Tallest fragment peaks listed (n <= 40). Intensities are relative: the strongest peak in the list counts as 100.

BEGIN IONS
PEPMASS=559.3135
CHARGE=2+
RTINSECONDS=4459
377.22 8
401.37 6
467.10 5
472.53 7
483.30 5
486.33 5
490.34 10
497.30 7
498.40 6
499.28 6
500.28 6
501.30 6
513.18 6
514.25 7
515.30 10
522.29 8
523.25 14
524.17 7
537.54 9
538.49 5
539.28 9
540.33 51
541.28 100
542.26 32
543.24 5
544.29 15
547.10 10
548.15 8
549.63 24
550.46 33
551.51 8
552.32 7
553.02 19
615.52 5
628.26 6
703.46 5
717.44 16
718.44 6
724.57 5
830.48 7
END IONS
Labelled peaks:
ion	m/z
y3	377.22
b4	401.37
y4	490.34
b5-H2O	497.30
b5	515.30
p-H2O²⁺	550.46
y6	717.44
y6 M+1	718.44
y7	830.48
Putative peptide: SSLINLIDSR
Conf.: confident
Runners-up: none found
Modifications: none
Formula: C47H84N14O17
Matched intensity: 20%
Backbone bonds with an ion: 5 of 9
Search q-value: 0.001
Protein: Small ribosomal subunit biogenesis GTPase RsgA (rsgA, O51126)
Residues: 187-196
Taxon: Borreliella burgdorferi
Residues the ladder does not order: S1-L3, D8-R10

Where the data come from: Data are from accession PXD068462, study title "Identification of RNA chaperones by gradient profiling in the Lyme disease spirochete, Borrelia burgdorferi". The sample comes from Borreliella burgdorferi. Gradient profiling of Borrelia burgdorferi lysate on a glycerol gradient to find RNA-binding proteins that co-sediment with small RNAs and nascent mRNAs. Proteins in each gradient fraction of one lysate were identified by label-free LC-MS/MS; candidate proteins were then tested for RNA chaperone activity in vitro. Sample conditions: run type: fraction series; strain: B31-5A4; material: cell lysate; medium: BSK-II medium; extract: glycerol gradient 10-40% fraction; fraction: fraction 7. Protease used: trypsin. Setup: LTQ Orbitrap Velos, CID. Fragment m/z values are accurate only to about 0.5.